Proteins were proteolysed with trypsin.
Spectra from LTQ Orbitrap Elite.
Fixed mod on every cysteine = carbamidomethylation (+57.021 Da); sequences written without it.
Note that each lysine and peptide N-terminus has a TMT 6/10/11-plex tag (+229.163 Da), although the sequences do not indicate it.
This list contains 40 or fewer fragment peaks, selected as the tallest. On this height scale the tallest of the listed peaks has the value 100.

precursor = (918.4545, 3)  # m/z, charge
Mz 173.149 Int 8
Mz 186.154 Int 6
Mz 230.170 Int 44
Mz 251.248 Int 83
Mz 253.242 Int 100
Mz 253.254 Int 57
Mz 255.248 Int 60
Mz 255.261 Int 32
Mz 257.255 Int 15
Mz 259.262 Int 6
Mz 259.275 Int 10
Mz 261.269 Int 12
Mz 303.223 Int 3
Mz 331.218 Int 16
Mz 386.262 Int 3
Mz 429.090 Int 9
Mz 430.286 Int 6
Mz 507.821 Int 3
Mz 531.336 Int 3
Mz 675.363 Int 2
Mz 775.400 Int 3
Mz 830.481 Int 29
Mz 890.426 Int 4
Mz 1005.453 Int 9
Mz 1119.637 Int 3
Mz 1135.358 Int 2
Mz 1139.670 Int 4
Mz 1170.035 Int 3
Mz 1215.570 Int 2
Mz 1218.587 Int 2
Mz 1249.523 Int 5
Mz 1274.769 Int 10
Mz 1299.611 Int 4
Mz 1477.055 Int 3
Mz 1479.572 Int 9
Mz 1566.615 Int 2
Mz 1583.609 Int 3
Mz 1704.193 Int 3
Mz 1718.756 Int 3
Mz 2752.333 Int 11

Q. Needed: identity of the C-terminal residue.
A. L/I (leucine or isoleucine).

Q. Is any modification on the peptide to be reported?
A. No modification to report.

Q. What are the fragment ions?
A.
- whole tag, 230.170
- a_1, 303.223
- b_1, 331.218
- b_2, 430.286
- b_3, 531.336
- b_5, 775.400
- y_5, 830.481
- b_6, 890.426
- b_7, 1005.453
- b_9, 1249.523
- y_7, 1274.769
- b_11, 1479.572
- b_12, 1566.615

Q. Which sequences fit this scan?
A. {"TVTEDDDEDDDSKPKDEL": "99%"}